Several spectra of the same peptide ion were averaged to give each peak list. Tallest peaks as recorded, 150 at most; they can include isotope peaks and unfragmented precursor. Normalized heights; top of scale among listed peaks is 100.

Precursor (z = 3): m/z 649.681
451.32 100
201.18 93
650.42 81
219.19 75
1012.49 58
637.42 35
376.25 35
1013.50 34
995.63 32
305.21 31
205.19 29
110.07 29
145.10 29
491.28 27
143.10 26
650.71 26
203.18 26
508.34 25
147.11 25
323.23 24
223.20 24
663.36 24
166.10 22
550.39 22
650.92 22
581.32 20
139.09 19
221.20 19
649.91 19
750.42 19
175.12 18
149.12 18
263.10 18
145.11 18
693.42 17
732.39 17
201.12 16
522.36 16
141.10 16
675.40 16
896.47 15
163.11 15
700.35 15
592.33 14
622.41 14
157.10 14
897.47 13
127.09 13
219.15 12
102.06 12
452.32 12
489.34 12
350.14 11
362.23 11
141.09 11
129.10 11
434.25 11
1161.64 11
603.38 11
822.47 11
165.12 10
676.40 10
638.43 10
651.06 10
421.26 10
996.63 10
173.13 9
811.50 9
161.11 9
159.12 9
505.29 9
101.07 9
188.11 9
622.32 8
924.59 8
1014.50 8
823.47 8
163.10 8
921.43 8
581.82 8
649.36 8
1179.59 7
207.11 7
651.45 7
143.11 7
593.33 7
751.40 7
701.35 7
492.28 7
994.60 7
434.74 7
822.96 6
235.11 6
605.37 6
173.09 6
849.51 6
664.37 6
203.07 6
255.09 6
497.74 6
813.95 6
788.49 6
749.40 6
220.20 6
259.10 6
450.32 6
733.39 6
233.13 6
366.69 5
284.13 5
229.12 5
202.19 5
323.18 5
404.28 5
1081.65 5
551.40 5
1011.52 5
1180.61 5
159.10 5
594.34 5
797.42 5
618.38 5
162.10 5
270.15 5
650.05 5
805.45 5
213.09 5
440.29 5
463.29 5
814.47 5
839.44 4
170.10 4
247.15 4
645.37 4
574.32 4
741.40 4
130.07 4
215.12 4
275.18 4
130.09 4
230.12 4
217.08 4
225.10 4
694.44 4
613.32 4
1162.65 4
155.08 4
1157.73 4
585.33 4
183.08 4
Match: [+304.2054]-GETASFDIEANGK[+304.2054]
Est. probability: 99%
Modifications: an iTRAQ 8-plex tag on the N-terminus and an iTRAQ 8-plex tag on K13; Matched intensity: 24%; Backbone bonds with an ion: 9 of 12; Protein's organism: Escherichia coli
Ion assignments:
- y1+, 451.32
- y2+, 508.34
- y4+, 693.42
- y5+, 822.47
- b1+, 362.23
- b2+, 491.28
- b3+, 592.33
- b4+, 663.36
- b7+, 1012.49
- y3-NH3+, 605.37
- y5-NH3+, 805.45
- y8-NH3+, 1180.61
- b3-H2O+, 574.32
- b4-H2O+, 645.37
- b5-H2O+, 732.39
- a2+, 463.29
- SFD internal, 350.14
- Imm-E, 102.06
- cleaved tag, 305.21
- y1+ 13C, 452.32
- b2+ 13C, 492.28
- b3+ 13C, 593.33
- b3+ 13C2, 594.34
- b4+ 13C, 664.37
- y4+ 13C, 694.44
- b5-H2O+ 13C, 733.39
- y5+ 13C, 823.47
- b7+ 13C, 1013.50
- b7+ 13C2, 1014.50

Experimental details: The sample material stems from Escherichia coli. Ion dissociation was performed by HCD.